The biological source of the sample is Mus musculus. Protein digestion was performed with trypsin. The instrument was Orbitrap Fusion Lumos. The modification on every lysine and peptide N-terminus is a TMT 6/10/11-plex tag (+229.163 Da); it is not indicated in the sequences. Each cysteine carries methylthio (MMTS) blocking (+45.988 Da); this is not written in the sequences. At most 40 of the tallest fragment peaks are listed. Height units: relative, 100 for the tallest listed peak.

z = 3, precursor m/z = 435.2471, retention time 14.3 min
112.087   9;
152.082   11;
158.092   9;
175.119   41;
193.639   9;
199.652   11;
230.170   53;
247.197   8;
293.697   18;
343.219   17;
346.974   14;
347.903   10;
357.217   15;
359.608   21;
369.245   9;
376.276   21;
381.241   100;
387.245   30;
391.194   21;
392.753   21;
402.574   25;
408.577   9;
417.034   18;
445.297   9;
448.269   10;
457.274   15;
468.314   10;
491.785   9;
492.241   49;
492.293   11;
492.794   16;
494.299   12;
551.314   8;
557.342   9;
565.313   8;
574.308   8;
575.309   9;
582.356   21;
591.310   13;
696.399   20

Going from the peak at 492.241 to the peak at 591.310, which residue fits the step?
The gap equals 99.069 and corresponds to valine (V), which has a residue mass of 99.068.

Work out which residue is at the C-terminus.
That is arginine (R).

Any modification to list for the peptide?
None.

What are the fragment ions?
175.119 -> y1 +R; 391.194 -> y3 +SE; 492.241 -> y4 +T; 591.310 -> y5 +V; 193.639 -> b1++ +R; 357.217 -> b4++ +VNN; 457.274 -> b6++ +VT; 565.313 -> b8++ +SE; 158.092 -> y1-NH3; 468.314 -> b2-NH3; 582.356 -> b3-NH3; 696.399 -> b4-NH3; 448.269 -> b6-H2O++; 491.785 -> b7-H2O++; 112.087 -> immonium R-NH3; 230.170 -> cleaved tag

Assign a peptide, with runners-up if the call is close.
- RVNNVTSER (near certain, 99%)